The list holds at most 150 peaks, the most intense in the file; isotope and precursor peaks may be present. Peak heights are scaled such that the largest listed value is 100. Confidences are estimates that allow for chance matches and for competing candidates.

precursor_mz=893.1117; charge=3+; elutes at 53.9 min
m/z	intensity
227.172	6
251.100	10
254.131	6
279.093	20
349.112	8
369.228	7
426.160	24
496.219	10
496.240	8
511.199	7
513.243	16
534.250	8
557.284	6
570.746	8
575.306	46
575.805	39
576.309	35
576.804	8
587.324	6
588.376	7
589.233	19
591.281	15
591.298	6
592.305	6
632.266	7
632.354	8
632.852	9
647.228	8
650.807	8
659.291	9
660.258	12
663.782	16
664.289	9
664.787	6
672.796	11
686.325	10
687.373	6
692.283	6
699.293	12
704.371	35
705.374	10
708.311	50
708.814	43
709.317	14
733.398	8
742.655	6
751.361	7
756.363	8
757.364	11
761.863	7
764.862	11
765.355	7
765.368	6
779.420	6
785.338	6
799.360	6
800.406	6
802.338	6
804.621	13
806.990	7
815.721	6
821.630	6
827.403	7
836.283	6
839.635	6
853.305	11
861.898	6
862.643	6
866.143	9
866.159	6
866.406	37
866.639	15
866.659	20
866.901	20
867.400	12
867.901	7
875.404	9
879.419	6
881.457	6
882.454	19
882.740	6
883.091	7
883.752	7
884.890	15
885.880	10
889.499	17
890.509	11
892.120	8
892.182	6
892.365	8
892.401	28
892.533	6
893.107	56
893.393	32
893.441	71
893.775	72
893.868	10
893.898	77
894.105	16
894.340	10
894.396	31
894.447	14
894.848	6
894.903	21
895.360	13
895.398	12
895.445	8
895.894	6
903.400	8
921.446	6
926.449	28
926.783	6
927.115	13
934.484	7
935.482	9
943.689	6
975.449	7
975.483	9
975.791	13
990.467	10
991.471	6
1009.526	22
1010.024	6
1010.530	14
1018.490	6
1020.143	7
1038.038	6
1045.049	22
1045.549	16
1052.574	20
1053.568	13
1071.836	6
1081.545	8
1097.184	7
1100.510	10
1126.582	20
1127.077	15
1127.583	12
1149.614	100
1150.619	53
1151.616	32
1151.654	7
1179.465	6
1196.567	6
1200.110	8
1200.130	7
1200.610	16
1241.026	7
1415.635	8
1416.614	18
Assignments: 889.499 -> y8, 1052.574 -> y9, 1149.614 -> y10, 575.306 -> y10++, 1009.526 -> y18++, 1045.049 -> y19++, 1126.582 -> y20++, 1200.110 -> y21++, 279.093 -> b2, 426.160 -> b3, 589.233 -> b4, 660.258 -> b5, 903.400 -> b7, 672.796 -> b11++, 1415.635 -> b12, 708.311 -> b12++, 764.862 -> b13++, 663.782 -> b11-H2O++, 251.100 -> a2, 875.404 -> a7, 893.107 -> precursor+++, 575.805 -> y10++ iso1, 576.309 -> y10++ iso2, 664.289 -> b11-H2O++ iso1, 664.787 -> b11-H2O++ iso2, 708.814 -> b12++ iso1, 709.317 -> b12++ iso2, 765.368 -> b13++ iso1, 890.509 -> y8 iso1, 893.441 -> precursor+++ iso1, 893.775 -> precursor+++ iso2, 894.105 -> precursor+++ iso3, 1010.024 -> y18++ iso1, 1010.530 -> y18++ iso2, 1045.549 -> y19++ iso1, 1053.568 -> y9 iso1, 1127.077 -> y20++ iso1, 1127.583 -> y20++ iso2, 1150.619 -> y10 iso1, 1151.616 -> y10 iso2, 1200.610 -> y21++ iso1
Top candidate: DYFYASRPESQALPYGDISELKK
Confidence: 0.90
Modifications: none; Molecular formula: C122H181N29O39; Monoisotopic mass: 2676.3071 Da; Error: +2.3 ppm; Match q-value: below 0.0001; Taxon: Homo sapiens; Observed mass: 2676.313 Da; Order not shown by the fragments: D1-Y2, S6-R7, P8-Q11, G16-K23

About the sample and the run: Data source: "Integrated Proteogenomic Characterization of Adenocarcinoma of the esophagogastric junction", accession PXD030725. Biological source: Homo sapiens. The sample: material: esophagogastric junction tissue. Protease used: trypsin. Note that the instrument was autoflex.